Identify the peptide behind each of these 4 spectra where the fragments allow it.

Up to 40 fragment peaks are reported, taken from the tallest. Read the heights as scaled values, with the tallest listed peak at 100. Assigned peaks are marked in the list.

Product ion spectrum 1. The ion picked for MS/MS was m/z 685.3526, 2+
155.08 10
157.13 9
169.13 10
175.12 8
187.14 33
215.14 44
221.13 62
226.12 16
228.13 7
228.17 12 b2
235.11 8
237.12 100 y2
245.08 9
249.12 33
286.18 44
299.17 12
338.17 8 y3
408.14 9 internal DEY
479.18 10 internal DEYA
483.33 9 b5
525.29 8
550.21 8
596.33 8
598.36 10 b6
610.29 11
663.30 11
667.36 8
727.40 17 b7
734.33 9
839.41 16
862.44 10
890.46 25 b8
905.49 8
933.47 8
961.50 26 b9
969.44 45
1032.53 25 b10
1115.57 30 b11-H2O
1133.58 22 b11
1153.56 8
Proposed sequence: VKAALDEYAATFA - almost certain
Cleavages seen: 8 of 12; Protein match: ATP synthase subunit alpha (atpA, Q5LNN9)
Likely interfering peptide: IAPVMDSEFDLGDAAAAHAR [z=3] - y1 175.12, y5 525.29, y6 596.33, y7 667.36, y9 839.41

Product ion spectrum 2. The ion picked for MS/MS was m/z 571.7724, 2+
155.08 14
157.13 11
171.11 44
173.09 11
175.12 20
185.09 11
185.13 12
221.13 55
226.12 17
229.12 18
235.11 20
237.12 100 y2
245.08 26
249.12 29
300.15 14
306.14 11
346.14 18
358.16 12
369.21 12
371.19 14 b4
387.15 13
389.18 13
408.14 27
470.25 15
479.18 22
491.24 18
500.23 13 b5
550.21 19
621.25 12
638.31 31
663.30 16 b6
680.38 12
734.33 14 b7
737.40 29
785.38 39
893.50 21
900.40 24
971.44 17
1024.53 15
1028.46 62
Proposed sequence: AALDEYAATFA - about even; AAIDEYAATFA - about even

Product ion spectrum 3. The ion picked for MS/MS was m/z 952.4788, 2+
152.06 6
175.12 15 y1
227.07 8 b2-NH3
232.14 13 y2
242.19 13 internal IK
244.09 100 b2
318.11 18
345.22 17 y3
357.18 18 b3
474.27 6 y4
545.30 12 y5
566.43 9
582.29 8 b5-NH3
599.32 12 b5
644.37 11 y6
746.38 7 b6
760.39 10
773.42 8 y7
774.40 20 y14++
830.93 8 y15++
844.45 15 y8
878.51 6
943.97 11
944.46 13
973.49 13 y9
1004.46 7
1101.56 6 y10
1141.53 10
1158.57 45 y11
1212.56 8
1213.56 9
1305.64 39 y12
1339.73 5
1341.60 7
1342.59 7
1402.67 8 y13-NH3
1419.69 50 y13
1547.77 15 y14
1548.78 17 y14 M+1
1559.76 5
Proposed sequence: DQIKNFGQEAEVAEIGR - almost certain
Cleavages seen: 15 of 16; Protein match: ATP synthase subunit alpha (atpA, Q5LNN9)

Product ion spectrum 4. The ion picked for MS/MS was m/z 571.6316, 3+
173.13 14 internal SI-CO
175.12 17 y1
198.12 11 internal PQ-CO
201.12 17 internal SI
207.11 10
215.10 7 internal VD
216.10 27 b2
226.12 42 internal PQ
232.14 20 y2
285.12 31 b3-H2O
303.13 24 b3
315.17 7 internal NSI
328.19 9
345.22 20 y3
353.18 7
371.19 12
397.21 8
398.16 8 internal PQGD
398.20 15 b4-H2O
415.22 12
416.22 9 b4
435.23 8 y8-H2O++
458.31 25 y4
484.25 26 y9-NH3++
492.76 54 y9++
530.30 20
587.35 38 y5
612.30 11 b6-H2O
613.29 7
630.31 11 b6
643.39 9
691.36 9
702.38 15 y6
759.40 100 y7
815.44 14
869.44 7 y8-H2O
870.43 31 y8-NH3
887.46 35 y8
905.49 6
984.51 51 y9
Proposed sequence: TNSIVDVPQGDELLGR - almost certain
Cleavages seen: 13 of 15; Protein match: ATP synthase subunit alpha (atpA, Q5LNN9)

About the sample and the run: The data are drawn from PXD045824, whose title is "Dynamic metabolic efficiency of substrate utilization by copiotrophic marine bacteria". Organisms in this study: Alteromonas macleodii and Ruegeria pomeroyi DSS-3. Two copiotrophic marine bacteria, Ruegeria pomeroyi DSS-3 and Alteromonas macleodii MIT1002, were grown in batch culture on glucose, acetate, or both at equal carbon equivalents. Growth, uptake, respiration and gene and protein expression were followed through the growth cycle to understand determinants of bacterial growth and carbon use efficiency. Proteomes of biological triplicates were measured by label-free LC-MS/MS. The digestion used trypsin. The instrument used was Orbitrap Fusion.